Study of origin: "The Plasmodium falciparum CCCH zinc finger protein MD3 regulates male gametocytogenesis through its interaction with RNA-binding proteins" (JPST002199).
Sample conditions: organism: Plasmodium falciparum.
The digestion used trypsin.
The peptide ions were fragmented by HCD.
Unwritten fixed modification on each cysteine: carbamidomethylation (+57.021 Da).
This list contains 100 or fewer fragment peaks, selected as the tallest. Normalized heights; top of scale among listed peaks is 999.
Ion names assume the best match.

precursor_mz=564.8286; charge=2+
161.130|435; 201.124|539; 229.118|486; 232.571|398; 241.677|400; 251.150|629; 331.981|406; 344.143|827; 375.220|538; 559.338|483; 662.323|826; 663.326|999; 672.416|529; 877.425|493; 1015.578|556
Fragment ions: 375.22 is y3 | 559.34 is y5 | 672.42 is y6 | 1015.58 is y9 | 229.12 is b2 | 344.14 is b3 | 201.12 is a2
Assignment: IDDIIAIVEK
Estimated confidence: 0.99
Other candidates: nothing close
Modified residues: none | Elemental formula: C51H89N11O17 | Intensity explained: 46% | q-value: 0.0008 | Order not fixed by the main ion series: A6-I7, V8-K10